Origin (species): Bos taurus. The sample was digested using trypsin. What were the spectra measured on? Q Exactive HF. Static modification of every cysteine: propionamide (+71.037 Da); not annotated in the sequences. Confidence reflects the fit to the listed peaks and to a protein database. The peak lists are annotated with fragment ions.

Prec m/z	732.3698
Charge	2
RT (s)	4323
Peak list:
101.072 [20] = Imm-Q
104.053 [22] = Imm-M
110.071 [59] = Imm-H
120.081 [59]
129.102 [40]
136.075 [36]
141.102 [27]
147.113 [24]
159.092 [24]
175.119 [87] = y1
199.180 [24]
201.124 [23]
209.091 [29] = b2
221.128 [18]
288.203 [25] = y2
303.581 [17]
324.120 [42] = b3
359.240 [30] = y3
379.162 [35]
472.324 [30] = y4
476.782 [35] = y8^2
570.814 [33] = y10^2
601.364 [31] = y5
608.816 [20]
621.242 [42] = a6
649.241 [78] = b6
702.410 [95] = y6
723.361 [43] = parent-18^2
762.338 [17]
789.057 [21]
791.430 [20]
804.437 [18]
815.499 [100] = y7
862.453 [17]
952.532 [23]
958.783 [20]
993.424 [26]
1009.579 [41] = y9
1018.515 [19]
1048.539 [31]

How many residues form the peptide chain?
Its length is 13 residues.

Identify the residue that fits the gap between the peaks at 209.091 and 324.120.
The interval measures 115.029 and matches aspartate (D), residue mass 115.027.

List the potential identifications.
(-17.03)-QPDMGHLTELALR (99%)